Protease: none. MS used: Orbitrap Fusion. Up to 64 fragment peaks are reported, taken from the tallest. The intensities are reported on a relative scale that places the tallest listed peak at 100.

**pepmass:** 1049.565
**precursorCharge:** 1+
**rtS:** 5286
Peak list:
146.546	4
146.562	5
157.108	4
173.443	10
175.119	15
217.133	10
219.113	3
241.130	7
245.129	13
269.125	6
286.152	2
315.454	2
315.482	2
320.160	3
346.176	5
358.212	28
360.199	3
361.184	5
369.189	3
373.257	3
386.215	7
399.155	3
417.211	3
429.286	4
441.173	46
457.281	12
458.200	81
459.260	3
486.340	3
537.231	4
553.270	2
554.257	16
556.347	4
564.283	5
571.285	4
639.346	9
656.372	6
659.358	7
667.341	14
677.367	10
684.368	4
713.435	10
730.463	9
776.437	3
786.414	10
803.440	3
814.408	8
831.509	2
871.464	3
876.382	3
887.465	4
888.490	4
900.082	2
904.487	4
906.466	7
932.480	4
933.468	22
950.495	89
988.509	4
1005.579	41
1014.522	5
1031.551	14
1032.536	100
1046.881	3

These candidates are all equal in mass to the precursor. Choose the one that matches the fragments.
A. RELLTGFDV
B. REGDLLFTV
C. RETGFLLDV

Candidate B. Per candidate, the matched b and y ions number 2 for A, 5 for B and 2 for C.

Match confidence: 0.99
Annotated peaks:
1032.54	precursor-NH3
458.20	b4
441.17	b4-NH3
554.26	b5-NH3
1031.55	precursor-H2O
667.34	b6-NH3
814.41	b7-NH3
656.37	a6
932.48	b8
684.37	b6
571.29	b5
904.49	a8
286.15	b2
553.27	b5-H2O
Probable second peptide in the scan: FATPFLVVR, charge 1, m/z 1049.62; its peaks: y1 175.12, b2 219.11, b3 320.16, y3 373.26, b4 417.21, y4 486.34, b5 564.28, b6 677.37, y6 730.46, b7 776.44, y7 831.51